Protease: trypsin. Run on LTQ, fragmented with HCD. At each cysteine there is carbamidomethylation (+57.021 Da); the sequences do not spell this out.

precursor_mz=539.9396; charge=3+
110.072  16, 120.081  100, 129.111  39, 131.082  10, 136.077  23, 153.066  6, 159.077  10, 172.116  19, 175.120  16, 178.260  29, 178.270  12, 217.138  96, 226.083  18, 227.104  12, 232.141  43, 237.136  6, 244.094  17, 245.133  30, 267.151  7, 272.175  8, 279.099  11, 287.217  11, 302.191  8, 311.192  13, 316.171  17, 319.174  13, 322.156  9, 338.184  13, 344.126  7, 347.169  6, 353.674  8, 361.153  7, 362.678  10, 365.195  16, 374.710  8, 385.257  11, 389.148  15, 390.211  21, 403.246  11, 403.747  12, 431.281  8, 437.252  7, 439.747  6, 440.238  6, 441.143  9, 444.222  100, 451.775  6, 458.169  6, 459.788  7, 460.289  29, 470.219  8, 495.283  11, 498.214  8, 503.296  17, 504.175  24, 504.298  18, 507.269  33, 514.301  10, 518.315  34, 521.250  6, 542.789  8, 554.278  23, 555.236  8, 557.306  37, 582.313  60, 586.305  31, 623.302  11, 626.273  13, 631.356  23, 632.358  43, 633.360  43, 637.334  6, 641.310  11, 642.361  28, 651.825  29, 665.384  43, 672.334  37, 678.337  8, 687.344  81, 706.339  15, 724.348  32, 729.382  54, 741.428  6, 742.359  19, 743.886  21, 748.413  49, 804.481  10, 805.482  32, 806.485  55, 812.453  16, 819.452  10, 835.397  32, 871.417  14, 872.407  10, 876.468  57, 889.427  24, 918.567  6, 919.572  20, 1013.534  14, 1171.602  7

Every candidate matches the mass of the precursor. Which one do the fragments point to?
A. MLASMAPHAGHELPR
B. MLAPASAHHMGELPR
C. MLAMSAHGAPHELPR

Answer: C
Totals of matched b and y ions: 13 for A, 9 for B and 18 for C.

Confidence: 0.99
Assigned peaks: 110.072 = imm. H, 175.120 = y1, 217.138 = a2, 245.133 = b2, 272.175 = y2, 316.171 = b3, 361.153 = int(AMSA), 374.710 = y6²⁺, 385.257 = y3, 507.269 = y9²⁺, 514.301 = y4, 542.789 = y10²⁺, 586.305 = y11²⁺, 651.825 = y12²⁺, 678.337 = y13-H2O²⁺, 687.344 = y13²⁺, 743.886 = y14²⁺, 748.413 = y6, 819.452 = y7, 876.468 = y8, 1013.534 = y9, 1171.602 = y11